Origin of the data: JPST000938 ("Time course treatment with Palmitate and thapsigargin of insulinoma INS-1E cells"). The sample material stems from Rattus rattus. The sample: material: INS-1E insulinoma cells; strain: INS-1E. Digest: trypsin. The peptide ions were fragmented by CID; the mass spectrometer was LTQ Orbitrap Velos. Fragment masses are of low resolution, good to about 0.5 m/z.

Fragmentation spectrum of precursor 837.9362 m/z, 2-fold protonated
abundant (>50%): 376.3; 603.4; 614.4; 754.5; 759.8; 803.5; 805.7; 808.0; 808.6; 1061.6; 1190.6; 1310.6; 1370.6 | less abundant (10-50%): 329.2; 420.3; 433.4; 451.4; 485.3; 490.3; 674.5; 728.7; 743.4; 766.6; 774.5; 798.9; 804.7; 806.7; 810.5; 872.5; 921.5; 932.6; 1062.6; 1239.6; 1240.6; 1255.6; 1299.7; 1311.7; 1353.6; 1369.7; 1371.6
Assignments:
* 803.5 = b6
* 1061.6 = b8
* 376.3 = b1
* 614.4 = y5
* 1190.6 = b9
* 603.4 = b4
* 872.5 = y7
* 329.2 = y3
* 932.6 = b7
* 485.3 = y4
* 674.5 = b5
* 743.4 = y6
* 1299.7 = y12
* 490.3 = b3
* 1062.6 = b8 M+1
* 433.4 = b2
Ranked matches:
1) (itraq8)-AGGLAEEEERGPR 99%
Mods: an iTRAQ 8-plex tag on the N-terminus
Calculated mass: 1673.8640 Da
Share of listed intensity explained: 43%
Backbone bonds with an ion: 10 of 12
Protein: Regulatory factor X5 (Rfx5, A0ABK0L0N8)
Neutral mass: 1673.858 Da